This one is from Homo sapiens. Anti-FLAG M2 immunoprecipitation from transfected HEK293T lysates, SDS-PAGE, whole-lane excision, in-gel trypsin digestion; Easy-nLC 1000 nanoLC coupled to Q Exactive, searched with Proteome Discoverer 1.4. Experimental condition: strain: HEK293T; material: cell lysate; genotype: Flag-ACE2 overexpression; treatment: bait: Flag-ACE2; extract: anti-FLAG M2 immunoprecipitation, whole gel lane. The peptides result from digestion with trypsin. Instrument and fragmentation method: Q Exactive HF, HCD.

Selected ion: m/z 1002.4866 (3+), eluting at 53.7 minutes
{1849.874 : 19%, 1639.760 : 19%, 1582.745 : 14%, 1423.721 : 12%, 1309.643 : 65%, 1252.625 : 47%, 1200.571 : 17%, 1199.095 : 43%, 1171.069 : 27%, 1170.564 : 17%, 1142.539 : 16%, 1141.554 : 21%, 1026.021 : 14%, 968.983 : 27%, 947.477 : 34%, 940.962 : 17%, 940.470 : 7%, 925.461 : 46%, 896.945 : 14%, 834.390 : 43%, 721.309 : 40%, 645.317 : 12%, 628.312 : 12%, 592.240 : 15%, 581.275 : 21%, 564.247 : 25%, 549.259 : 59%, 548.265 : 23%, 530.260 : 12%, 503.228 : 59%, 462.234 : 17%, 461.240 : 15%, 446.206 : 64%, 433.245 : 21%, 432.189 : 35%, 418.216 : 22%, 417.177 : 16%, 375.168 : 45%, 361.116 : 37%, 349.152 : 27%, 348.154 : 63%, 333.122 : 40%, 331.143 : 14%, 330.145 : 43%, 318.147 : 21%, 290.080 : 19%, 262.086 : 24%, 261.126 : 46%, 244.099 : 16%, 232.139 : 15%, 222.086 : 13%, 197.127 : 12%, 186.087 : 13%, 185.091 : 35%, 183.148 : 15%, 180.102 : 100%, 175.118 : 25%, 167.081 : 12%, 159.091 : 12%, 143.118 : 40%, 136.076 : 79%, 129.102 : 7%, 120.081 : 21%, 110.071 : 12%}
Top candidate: LM[+15.9949]NAYPSYISPIGC[+57.0215]LPAH[+57.0215]LLGDMWGR - 0.75
Observed mass: 3004.438 Da
Interpreted peaks:
  175.118 y(1)
  232.139 y(2)
  418.216 y(3)
  549.259 y(4)
  721.309 y(6)
  834.390 y(7)
  947.477 y(8)
  1141.554 y(9)
  1309.643 y(11)
  1582.745 y(13)
  1639.760 y(14)
  925.461 y(16)++
  968.983 y(17)++
  1199.095 y(21)++
  261.126 b(2)
  375.168 b(3)
  446.206 b(4)
  197.127 b(2)-CH4SO
  592.240 b(5)-NH3
  167.081 internal PS-H2O
  185.091 internal PS
  186.087 internal NA
  262.086 internal M[+15.9949]N
  330.145 internal YPS-H2O
  331.143 internal IGC[+57.0215]
  333.122 internal M[+15.9949]NA
  348.154 internal YPS
  349.152 internal NAY
  417.177 internal LGDM
  461.240 internal PSYI
  110.071 imm H
  136.076 imm Y
  159.091 imm W